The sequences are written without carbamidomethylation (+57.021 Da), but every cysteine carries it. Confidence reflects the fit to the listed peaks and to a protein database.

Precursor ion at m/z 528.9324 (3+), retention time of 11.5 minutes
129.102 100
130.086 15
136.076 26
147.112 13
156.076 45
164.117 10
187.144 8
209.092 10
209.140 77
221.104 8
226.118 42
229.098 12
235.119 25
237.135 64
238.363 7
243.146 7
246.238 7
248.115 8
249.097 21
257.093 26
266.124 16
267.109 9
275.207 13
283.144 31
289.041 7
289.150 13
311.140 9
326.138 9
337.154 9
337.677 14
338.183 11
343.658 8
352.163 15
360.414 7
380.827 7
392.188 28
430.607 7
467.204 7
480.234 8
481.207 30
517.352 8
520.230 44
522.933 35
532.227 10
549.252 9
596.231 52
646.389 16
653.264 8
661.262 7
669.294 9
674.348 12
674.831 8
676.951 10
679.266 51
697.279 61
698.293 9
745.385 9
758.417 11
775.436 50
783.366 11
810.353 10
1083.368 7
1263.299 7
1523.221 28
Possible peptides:
1. HVDEDTIEENKKK: confident, 99%
Modified residues: none; Elemental formula: C66H109N19O26; Precursor mass error: -2.4 ppm; Cleavages seen: 10 of 12; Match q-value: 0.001; Protein match: Uncharacterized protein DDB_G0290685 (DDB_G0290685, Q54G14); Location: 139-151; Measured neutral mass: 1583.775 Da
Assigned peaks:
m/z 129.102: y1-H2O
m/z 130.086: y1-NH3
m/z 147.112: y1
m/z 209.140: a2
m/z 237.135: b2
m/z 243.146: int. NK
m/z 275.207: y2
m/z 352.163: b3
m/z 481.207: b4
m/z 517.352: y4
m/z 522.933: precursor-H2O^3+
m/z 596.231: b5
m/z 646.389: y5
m/z 674.831: y11^2+
m/z 679.266: b6-H2O
m/z 697.279: b6
m/z 758.417: y6-NH3
m/z 775.436: y6
m/z 810.353: b7

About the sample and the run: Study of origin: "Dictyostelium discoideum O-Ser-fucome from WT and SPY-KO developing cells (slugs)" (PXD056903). Sample: Dictyostelium discoideum. O-fucosylated proteins of Dictyostelium discoideum slugs were captured by immunoprecipitation with anti-O-Ser-fucose antibodies. Wild-type AX3 was compared with a spy knockout lacking the O-fucosyltransferase, using three biological replicates with three technical replicates each. The sample: strain: AX3; genotype: wild type; treatment: immunoprecipitation with anti-O-Ser-fucose antibody; extract: anti-FOS immunoprecipitate. Proteolytic enzyme: trypsin. Acquisition: HCD on Q Exactive Plus.